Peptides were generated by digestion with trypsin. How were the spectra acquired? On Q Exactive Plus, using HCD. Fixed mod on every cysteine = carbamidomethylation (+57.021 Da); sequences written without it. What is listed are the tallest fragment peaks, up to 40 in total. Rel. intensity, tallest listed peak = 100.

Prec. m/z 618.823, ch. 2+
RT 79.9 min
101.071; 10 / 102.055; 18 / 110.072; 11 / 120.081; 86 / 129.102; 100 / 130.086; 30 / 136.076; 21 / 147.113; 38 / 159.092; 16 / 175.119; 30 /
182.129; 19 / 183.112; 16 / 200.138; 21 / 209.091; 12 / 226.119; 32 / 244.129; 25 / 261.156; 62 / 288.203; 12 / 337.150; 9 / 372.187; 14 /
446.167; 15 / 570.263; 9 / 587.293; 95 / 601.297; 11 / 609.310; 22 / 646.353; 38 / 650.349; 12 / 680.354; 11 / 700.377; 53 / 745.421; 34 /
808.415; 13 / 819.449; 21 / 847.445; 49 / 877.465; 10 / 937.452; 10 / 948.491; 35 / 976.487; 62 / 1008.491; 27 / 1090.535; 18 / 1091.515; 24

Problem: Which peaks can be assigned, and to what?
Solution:
y1	147.11
y2	261.16
y5	650.35
b5	587.29
b6	700.38
b7	847.45
b8	976.49
b9	1090.54
y1-H2O	129.10
y1-NH3	130.09
y2-NH3	244.13
y3-H2O	372.19
b5-NH3	570.26
a7	819.45
a8	948.49
E immonium	102.06
F immonium	120.08

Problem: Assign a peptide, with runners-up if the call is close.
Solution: RAPFDLFENK - 99%

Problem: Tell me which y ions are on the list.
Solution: y1, y2 and y5.

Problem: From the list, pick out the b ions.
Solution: b5, b6, b7, b8 and b9.